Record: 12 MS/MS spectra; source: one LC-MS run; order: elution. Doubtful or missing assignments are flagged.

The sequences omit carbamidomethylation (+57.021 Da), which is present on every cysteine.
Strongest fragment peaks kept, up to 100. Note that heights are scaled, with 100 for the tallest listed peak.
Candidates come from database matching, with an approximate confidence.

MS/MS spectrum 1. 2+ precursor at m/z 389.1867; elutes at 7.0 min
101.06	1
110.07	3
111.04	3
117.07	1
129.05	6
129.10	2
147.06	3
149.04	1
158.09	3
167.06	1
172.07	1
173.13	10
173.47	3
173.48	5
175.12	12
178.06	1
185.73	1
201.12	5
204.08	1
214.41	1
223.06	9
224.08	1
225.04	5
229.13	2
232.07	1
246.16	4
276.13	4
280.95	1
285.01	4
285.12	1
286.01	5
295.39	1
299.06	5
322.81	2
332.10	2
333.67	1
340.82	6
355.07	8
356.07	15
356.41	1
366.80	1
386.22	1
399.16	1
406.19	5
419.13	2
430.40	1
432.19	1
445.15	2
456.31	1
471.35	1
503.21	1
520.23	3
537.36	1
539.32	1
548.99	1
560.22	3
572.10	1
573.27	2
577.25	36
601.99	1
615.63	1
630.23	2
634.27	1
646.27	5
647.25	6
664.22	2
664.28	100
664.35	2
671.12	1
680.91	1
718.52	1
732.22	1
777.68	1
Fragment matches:
mz,ion
175.12,y_1+
246.16,y_2+
406.19,y_3+
520.23,y_4+
577.25,y_5+
664.28,y_6+
201.12,b_2+
158.09,y_1-NH3+
229.13,y_2-NH3+
503.21,y_4-NH3+
560.22,y_5-NH3+
646.27,y_6-H2O+
647.25,y_6-NH3+
173.13,a_2+
172.07,int GN
204.08,int CA-CO
232.07,int CA
332.10,int GNC
419.13,int SGNC
Peptide call: ISGNCAR (0.98)
Modifications: only the fixed ones
Molecular formula: C29H52N12O11S
Share of listed intensity explained: 60%
Species: Alicyclobacillus acidoterrestris

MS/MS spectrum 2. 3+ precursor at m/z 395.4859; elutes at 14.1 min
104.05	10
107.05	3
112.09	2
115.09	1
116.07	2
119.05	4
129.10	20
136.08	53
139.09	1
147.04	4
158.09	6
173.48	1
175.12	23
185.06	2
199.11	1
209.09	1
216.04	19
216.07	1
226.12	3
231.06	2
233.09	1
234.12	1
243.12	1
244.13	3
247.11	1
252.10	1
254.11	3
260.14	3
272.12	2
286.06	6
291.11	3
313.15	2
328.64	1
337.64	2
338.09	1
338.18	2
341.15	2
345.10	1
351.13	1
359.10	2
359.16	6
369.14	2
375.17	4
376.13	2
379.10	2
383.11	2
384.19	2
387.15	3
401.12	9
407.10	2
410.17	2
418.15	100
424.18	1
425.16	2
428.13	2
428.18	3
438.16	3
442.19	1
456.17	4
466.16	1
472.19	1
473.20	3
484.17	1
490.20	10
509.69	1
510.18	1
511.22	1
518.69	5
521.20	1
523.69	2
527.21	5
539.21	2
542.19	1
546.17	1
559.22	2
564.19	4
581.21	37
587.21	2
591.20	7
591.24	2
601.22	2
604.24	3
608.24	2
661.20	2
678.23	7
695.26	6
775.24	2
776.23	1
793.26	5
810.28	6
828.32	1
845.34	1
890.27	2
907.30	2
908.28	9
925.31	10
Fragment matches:
mz,ion
175.12,y_1+
418.15,y_2+
581.21,y_3+
291.11,y_3++
695.26,y_4+
810.28,y_5+
925.31,y_6+
527.21,y_7++
260.14,b_2+
375.17,b_3+
490.20,b_4+
604.24,b_5+
158.09,y_1-NH3+
401.12,y_2-NH3+
564.19,y_3-NH3+
678.23,y_4-NH3+
793.26,y_5-NH3+
907.30,y_6-H2O+
908.28,y_6-NH3+
518.69,y_7-NH3++
243.12,b_2-NH3+
472.19,b_4-H2O+
587.21,b_5-NH3+
231.06,int DD
244.13,int KD
345.10,int DDN
359.16,int KDD
379.10,int YY[+79.9663]-CO
407.10,int YY[+79.9663]
473.20,int KDDN
104.05,imm. M
112.09,imm. R-NH3
136.08,imm. Y
216.04,imm. Y(ph)
Peptide call: MKDDNYY[+79.9663]R (0.99)
Modifications: phosphorylation on Y7
Molecular formula: C47H70N13O19PS
Share of listed intensity explained: 72%
Species: Alicyclobacillus acidoterrestris

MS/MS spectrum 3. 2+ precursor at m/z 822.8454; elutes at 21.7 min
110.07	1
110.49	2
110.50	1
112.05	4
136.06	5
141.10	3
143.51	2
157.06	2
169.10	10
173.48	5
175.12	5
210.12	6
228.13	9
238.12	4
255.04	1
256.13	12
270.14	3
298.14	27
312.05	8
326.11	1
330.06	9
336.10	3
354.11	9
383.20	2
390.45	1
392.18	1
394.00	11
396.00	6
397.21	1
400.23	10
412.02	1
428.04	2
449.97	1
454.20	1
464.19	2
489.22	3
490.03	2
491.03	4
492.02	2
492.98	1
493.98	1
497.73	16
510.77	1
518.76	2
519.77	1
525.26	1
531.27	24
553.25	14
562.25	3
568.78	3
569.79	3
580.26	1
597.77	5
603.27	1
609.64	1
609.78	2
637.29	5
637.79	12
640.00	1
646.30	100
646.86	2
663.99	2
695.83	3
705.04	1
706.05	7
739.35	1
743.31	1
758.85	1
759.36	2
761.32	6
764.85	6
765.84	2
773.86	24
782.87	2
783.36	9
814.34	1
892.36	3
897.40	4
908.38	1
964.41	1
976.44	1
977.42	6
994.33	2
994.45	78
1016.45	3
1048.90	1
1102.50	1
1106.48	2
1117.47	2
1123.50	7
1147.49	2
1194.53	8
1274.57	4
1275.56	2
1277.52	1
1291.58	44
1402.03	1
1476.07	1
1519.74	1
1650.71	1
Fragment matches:
mz,ion
175.12,y_1+
400.23,y_3+
531.27,y_4+
646.30,y_5+
783.36,y_6+
897.40,y_7+
994.45,y_8+
497.73,y_8++
1123.50,y_9+
562.25,y_9++
1194.53,y_10+
597.77,y_10++
1291.58,y_11+
695.83,y_12++
739.35,y_13++
255.04,b_2+
354.11,b_3+
383.20,y_3-NH3+
976.44,y_8-H2O+
977.42,y_8-NH3+
489.22,y_8-NH3++
553.25,y_9-H2O++
1274.57,y_11-NH3+
637.29,y_11-H2O++
637.79,y_11-NH3++
157.06,b_2-H3PO4+
256.13,b_3-H3PO4+
336.10,b_3-H2O+
1016.45,b_10-H3PO4+
1147.49,b_11-H3PO4+
326.11,a_3+
773.86,parent-H3PO4++
814.34,parent-NH3++
141.10,int PA-CO
169.10,int PA
298.14,int PAE
397.21,int VPAE
464.19,int PNHD
110.07,imm. H
Peptide call: S[+79.9663]SVPAEPNHDMPQR (0.95)
Modifications: phosphorylation on S1
Molecular formula: C64H102N21O26PS
Share of listed intensity explained: 74%
Species: Alicyclobacillus acidoterrestris

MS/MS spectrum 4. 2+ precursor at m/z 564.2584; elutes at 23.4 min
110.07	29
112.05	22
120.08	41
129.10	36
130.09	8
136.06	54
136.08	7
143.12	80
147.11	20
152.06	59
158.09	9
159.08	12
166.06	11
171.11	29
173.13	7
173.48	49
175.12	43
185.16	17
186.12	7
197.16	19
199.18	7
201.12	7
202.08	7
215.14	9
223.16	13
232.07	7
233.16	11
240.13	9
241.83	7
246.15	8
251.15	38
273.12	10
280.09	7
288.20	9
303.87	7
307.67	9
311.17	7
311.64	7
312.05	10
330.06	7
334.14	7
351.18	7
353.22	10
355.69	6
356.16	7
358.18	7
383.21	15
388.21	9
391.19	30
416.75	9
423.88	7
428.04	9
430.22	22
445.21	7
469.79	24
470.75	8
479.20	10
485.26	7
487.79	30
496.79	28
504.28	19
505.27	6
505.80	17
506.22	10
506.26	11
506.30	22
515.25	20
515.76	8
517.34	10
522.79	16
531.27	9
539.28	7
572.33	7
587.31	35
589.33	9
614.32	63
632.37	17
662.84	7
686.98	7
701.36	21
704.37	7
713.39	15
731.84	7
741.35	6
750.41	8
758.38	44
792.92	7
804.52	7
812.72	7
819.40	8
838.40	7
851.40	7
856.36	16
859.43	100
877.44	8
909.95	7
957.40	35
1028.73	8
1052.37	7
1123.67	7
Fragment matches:
mz,ion
175.12,y_1+
391.19,y_3+
504.28,y_4+
856.36,y_7+
957.40,y_8+
479.20,y_8++
171.11,b_2+
158.09,y_1-NH3+
273.12,y_2-NH3+
587.31,y_5-H3PO4+
701.36,y_6-H3PO4+
351.18,y_6-H3PO4++
758.38,y_7-H3PO4+
859.43,y_8-H3PO4+
430.22,y_8-H3PO4++
311.17,b_4-H2O+
143.12,a_2+
Peptide call: AVTGNT[+79.9663]ITDR (0.99)
Modifications: phosphorylation on T6
Molecular formula: C42H75N14O20P
Share of listed intensity explained: 31%
Species: Alicyclobacillus acidoterrestris

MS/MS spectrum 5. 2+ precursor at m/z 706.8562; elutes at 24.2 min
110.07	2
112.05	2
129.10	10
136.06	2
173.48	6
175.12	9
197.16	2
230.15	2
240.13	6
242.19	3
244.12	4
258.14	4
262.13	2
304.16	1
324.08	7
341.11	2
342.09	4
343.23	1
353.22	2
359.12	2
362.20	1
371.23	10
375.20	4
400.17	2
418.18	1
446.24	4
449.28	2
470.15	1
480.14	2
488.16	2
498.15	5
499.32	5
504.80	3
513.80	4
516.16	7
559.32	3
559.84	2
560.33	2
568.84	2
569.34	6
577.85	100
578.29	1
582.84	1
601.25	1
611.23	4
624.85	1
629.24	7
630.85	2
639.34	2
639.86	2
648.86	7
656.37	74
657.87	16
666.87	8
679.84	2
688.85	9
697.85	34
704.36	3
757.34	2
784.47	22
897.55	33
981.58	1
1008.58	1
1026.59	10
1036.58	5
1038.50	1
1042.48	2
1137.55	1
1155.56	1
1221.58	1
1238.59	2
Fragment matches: no assignments
Peptide call: no peptide assigned

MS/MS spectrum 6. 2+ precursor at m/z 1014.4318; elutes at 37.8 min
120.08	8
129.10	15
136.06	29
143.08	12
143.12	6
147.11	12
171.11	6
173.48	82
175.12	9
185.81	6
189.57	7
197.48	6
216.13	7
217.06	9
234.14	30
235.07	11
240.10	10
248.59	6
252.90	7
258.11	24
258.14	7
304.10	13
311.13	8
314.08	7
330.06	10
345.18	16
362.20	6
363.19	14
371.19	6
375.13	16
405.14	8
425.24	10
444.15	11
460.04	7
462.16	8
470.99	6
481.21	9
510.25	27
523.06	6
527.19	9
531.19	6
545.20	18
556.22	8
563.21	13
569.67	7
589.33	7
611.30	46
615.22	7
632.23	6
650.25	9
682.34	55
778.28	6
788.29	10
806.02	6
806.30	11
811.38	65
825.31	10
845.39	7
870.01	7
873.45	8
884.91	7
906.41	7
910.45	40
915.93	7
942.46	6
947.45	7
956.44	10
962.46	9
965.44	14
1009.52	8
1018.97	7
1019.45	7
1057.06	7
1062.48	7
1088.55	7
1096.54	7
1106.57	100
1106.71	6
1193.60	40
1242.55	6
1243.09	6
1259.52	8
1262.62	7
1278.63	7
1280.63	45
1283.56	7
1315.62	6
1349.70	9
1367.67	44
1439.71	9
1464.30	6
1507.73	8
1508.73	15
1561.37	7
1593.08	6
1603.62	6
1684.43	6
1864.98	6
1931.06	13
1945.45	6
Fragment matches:
mz,ion
147.11,y_1+
234.14,y_2+
363.19,y_3+
510.25,y_4+
611.30,y_5+
682.34,y_6+
811.38,y_7+
910.45,y_8+
1009.52,y_9+
1106.57,y_10+
1193.60,y_11+
1280.63,y_12+
1367.67,y_13+
129.10,y_1-H2O+
216.13,y_2-H2O+
345.18,y_3-H2O+
1088.55,y_10-H2O+
1262.62,y_12-H2O+
1507.73,y_15-H2O+
258.11,b_3-H3PO4+
405.14,b_4-H3PO4+
563.21,b_6-H3PO4+
650.25,b_7-H3PO4+
965.44,parent-H3PO4++
217.06,int M[+15.9949]S-H2O
235.07,int M[+15.9949]S
371.19,int SSPV
425.24,int PVVE
120.08,imm. F
Peptide call: TSS[+79.9663]M[+15.9949]SASSSPVVEATFESK (0.35); TSSM[+15.9949]S[+79.9663]ASSSPVVEATFESK (0.35); TS[+79.9663]SM[+15.9949]SASSSPVVEATFESK (0.20); T[+79.9663]SSM[+15.9949]SASSSPVVEATFESK (0.05)
The fragments leave the site open.
Species: Alicyclobacillus acidoterrestris

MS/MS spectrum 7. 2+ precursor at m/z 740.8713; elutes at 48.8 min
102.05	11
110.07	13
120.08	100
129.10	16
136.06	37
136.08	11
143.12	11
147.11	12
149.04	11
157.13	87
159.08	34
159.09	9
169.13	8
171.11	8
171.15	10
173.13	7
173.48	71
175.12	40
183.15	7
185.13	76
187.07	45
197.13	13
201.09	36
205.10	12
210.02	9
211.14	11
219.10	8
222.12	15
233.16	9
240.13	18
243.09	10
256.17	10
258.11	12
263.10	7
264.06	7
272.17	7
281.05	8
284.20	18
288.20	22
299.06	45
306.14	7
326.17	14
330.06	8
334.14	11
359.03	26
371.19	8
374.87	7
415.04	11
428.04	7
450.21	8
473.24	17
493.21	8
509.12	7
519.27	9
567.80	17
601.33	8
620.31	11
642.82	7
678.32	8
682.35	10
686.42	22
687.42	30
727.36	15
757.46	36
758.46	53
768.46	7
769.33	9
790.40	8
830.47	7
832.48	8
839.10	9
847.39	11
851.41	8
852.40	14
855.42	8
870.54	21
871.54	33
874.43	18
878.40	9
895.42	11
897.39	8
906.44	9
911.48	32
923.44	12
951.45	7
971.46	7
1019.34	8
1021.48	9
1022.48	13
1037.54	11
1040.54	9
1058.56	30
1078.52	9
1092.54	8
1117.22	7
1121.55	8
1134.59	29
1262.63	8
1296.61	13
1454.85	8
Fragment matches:
mz,ion
219.10,y_2+
895.42,y_8+
1296.61,y_12+
185.13,b_2+
256.17,b_3+
371.19,b_4+
911.48,b_9+
1058.56,b_10+
1262.63,b_12+
201.09,y_2-H2O+
258.11,y_3-H2O+
1092.54,y_10-H2O+
1040.54,b_10-H2O+
157.13,a_2+
326.17,int PID
334.14,int FGE
473.24,int PIDF
620.31,int PIDFF
102.05,imm. E
120.08,imm. F
Peptide call: LAADSKPIDFFGEA (0.75); anything else (0.25)

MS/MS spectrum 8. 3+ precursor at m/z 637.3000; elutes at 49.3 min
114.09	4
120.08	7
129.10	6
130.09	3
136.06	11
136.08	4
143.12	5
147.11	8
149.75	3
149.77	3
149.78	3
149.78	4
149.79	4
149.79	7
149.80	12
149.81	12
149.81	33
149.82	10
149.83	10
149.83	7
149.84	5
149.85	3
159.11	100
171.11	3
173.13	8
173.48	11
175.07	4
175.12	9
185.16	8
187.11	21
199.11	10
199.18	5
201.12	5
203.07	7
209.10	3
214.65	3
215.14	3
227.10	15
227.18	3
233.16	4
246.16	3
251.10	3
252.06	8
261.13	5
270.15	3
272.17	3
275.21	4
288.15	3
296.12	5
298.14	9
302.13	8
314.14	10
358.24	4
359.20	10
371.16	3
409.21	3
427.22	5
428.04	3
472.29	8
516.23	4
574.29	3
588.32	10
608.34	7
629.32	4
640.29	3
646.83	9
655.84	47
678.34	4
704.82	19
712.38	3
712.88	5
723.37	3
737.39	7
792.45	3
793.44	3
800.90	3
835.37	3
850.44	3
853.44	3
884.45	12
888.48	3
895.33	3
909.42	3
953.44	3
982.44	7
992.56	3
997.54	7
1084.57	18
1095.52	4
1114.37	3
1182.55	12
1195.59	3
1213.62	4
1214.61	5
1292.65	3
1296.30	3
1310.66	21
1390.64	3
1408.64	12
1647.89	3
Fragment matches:
mz,ion
147.11,y_1+
275.21,y_2+
835.37,y_6+
982.44,y_7+
1095.52,y_8+
1182.55,y_9+
1408.64,y_11+
704.82,y_11++
187.11,b_2+
302.13,b_3+
129.10,y_1-H2O+
130.09,y_1-NH3+
358.24,y_3-H3PO4+
608.34,y_5-H3PO4+
737.39,y_6-H3PO4+
884.45,y_7-H3PO4+
997.54,y_8-H3PO4+
1084.57,y_9-H3PO4+
1213.62,y_10-H3PO4+
1310.66,y_11-H3PO4+
1390.64,y_11-H2O+
655.84,y_11-H3PO4++
712.38,y_12-H3PO4++
371.16,b_4-H2O+
159.11,a_2+
173.13,int SL-CO
175.07,int DS-CO
199.11,int PE-CO
201.12,int SL
203.07,int DS
227.10,int PE
251.10,int SY
296.12,int PES-H2O
314.14,int PES
427.22,int SLPE
120.08,imm. F
136.08,imm. Y
1214.61,y_10-H3PO4+ 13C
Peptide call: SVDSLPESLFESYT[+79.9663]KK (0.75); SVDSLPESLFES[+79.9663]YTKK (0.20)
The fragments leave the site open.
Species: Alicyclobacillus acidoterrestris

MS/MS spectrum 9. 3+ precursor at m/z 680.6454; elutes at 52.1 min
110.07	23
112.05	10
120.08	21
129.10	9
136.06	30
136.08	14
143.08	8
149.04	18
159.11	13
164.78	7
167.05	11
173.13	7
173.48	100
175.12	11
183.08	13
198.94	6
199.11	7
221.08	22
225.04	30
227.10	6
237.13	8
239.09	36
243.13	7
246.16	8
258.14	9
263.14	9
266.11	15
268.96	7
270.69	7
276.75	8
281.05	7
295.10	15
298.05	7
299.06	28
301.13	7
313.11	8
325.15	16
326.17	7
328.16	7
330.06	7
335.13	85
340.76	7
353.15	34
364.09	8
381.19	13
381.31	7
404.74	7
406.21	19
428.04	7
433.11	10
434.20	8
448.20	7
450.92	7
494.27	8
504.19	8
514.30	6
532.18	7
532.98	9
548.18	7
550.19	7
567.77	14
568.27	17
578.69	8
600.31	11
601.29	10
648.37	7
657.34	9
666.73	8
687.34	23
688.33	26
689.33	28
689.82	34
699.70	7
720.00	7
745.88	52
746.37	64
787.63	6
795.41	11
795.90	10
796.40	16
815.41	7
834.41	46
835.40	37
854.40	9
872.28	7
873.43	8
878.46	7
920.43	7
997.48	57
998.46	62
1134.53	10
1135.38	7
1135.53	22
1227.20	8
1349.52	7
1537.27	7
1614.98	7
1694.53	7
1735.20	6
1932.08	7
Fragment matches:
mz,ion
175.12,y_1+
246.16,y_2+
600.31,y_5+
687.34,y_6+
834.41,y_7+
997.48,y_8+
1134.53,y_9+
567.77,y_9++
689.33,y_12++
745.88,y_13++
795.41,y_14++
183.08,b_2+
364.09,b_3+
550.19,b_5+
920.43,y_16-H2O++
266.11,b_3-H3PO4+
353.15,b_4-H3PO4+
433.11,b_4-H2O+
532.18,b_5-H2O+
258.14,int LGS
381.19,int GSVH
448.20,int HYF
110.07,imm. H
120.08,imm. F
136.08,imm. Y
568.27,y_9++ 13C
Peptide call: [-17.0265]-QAT[+79.9663]SVLGSVHYFSPEQAR (0.95)
Modifications: cyclisation to pyroglutamate on the N-terminus and phosphorylation on T3
Molecular formula: C87H131N24O31P
Share of listed intensity explained: 31%
Species: Alicyclobacillus acidoterrestris

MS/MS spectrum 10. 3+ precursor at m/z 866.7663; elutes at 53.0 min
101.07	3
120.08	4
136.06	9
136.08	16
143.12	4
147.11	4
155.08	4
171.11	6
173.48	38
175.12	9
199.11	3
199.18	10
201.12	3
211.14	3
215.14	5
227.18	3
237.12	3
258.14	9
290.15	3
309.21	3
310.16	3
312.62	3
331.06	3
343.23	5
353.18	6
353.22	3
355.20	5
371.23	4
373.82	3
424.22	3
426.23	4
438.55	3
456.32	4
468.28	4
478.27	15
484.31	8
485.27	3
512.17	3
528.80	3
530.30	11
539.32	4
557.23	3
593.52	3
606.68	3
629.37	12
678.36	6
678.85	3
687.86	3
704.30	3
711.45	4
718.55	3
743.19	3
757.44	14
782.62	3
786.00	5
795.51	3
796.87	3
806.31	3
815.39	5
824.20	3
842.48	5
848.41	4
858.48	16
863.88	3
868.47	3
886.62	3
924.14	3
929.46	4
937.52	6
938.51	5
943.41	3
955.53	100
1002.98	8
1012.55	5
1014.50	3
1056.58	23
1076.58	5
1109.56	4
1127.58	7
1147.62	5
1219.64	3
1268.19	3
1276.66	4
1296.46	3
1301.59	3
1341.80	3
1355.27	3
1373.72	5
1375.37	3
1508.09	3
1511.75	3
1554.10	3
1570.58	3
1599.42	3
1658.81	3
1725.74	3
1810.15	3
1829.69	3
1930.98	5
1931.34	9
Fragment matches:
mz,ion
175.12,y_1+
530.30,y_4+
629.37,y_5+
757.44,y_6+
858.48,y_7+
955.53,y_8+
478.27,y_8++
1056.58,y_9+
528.80,y_9++
1219.64,y_10+
1276.66,y_11+
1373.72,y_12+
227.18,b_2+
371.23,b_4+
484.31,b_5+
711.45,b_7+
842.48,b_8+
937.52,y_8-H2O+
938.51,y_8-NH3+
678.36,y_12-H2O++
678.85,y_12-NH3++
1658.81,y_15-H3PO4+
353.22,b_4-H2O+
1127.58,b_11-H3PO4+
199.18,a_2+
343.23,a_4+
456.32,a_5+
143.12,int GL-CO
155.08,int PG
171.11,int GL
199.11,int TP
201.12,int LS
258.14,int LSG
426.23,int PTQV
101.07,imm. Q
136.08,imm. Y
Peptide call: LLSGLLNMESS[+79.9663]PGYTPTQVNQLR (0.60); LLSGLLNMES[+79.9663]SPGYTPTQVNQLR (0.30)
The fragments leave the site open.
Species: Alicyclobacillus acidoterrestris

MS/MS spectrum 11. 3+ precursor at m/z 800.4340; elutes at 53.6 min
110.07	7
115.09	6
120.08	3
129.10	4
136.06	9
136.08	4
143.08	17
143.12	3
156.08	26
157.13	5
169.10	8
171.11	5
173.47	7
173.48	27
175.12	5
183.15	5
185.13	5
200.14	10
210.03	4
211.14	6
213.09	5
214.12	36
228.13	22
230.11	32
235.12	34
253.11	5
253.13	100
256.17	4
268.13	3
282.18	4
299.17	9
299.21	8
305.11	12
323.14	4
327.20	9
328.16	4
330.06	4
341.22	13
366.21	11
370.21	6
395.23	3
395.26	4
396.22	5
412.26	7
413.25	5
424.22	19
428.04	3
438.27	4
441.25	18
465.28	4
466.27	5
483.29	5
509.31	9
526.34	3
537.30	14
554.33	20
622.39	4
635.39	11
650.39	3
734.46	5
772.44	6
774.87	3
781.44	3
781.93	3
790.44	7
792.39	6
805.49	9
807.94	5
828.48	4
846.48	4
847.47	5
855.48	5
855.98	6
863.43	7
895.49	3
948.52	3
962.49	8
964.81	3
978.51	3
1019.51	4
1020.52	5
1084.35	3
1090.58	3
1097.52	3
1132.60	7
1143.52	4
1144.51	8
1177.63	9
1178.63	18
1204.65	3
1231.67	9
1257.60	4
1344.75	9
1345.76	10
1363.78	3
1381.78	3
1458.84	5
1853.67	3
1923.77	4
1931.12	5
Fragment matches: no assignments
Peptide call: not identified

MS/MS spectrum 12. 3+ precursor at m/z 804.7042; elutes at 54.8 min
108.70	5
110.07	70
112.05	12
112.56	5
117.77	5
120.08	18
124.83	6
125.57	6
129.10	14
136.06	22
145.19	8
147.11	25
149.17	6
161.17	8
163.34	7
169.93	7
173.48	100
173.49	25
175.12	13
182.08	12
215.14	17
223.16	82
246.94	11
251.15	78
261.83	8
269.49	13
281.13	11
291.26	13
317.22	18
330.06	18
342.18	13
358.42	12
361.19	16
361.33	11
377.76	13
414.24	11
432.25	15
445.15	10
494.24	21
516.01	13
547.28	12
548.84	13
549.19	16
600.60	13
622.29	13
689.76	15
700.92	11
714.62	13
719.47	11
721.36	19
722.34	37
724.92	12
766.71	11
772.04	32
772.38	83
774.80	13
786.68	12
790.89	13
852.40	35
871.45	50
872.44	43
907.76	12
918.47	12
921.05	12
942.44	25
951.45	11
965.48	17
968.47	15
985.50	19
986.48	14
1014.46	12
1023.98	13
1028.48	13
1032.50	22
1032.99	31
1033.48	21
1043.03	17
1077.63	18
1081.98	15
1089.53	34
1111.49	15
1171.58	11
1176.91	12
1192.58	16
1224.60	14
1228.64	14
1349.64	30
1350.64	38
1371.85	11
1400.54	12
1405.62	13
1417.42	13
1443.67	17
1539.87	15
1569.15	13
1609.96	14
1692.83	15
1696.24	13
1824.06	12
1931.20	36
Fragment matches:
mz,ion
147.11,y_1+
317.22,y_3+
871.45,y_8+
985.50,y_9+
251.15,b_2+
494.24,b_5+
622.29,b_7+
721.36,b_8+
361.19,b_8++
852.40,b_9+
965.48,b_10+
129.10,y_1-H2O+
414.24,y_4-NH3+
968.47,y_9-NH3+
1349.64,y_13-H3PO4+
1692.83,y_16-H3PO4+
1032.50,y_21-H3PO4++
1192.58,b_13-H3PO4+
1443.67,b_15-H3PO4+
722.34,b_15-H3PO4++
942.44,b_19-H3PO4++
223.16,a_2+
772.04,parent-H3PO4+++
110.07,imm. H
772.38,parent-H3PO4+++ 13C
1032.99,y_21-H3PO4++ 13C
1350.64,y_13-H3PO4+ 13C
Peptide call: HLGADAGVMISAS[+79.9663]HNPVEDNGIK (0.65); HLGADAGVMIS[+79.9663]ASHNPVEDNGIK (0.35)
The fragments leave the site open.
Species: Alicyclobacillus acidoterrestris

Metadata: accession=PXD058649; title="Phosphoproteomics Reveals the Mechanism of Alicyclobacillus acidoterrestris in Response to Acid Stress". Organism: Alicyclobacillus acidoterrestris. The study asks how the juice-spoilage bacterium Alicyclobacillus acidoterrestris responds to acid stress at the level of protein phosphorylation. Log-phase cells were moved into medium at pH 2.0, 2.5, 3.0 or 4.0 (control) for 20 or 60 minutes and analysed by quantitative phosphoproteomics. Cells ground in liquid nitrogen, lysed in urea buffer, TCA precipitated, trypsin digested, reduced and alkylated; phosphopeptides enriched; LC-MS/MS on Q Exactive HF. Conditions of this sample: material: cells; medium: AAM medium. Cleavage enzyme: trypsin. Fragment spectra were generated by HCD and measured on Q Exactive HF.